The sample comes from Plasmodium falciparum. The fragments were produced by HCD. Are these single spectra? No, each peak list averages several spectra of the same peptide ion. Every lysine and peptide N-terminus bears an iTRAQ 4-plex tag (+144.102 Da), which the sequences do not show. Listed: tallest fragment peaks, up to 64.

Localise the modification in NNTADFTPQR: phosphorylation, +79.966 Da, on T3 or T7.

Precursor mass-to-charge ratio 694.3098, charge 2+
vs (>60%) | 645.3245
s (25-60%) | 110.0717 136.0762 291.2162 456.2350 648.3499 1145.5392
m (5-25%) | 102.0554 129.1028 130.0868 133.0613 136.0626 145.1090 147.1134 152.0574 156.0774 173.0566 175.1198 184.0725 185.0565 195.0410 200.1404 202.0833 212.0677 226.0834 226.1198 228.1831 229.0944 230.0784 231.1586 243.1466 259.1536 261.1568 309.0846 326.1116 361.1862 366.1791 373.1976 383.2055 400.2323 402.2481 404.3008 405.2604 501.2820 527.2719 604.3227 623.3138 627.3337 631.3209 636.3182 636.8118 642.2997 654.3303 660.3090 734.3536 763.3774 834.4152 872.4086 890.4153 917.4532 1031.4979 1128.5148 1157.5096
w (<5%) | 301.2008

The assignment to T3 agrees with y(5) at 648.3499, y(6) at 763.3774 and y(7) at 834.4152, while the assignment to T7 does not. Answer: T3 (NNT(+79.97)ADFTPQR).

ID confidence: 0.99
Fragment assignments: [(145.1090, "tag ion"), (175.1198, "y(1)"), (226.1198, "internal PQ"), (231.1586, "a(1)"), (259.1536, "b(1)"), (373.1976, "b(2)"), (383.2055, "y(3)-17"), (400.2323, "y(3)"), (456.2350, "b(3)-98"), (501.2820, "y(4)"), (527.2719, "b(4)-98"), (631.3209, "y(5)-17"), (642.2997, "b(5)-98"), (645.3245, "parent-98^2"), (648.3499, "y(5)"), (763.3774, "y(6)"), (834.4152, "y(7)"), (890.4153, "b(7)-98"), (917.4532, "y(8)-98"), (1031.4979, "y(9)-98")]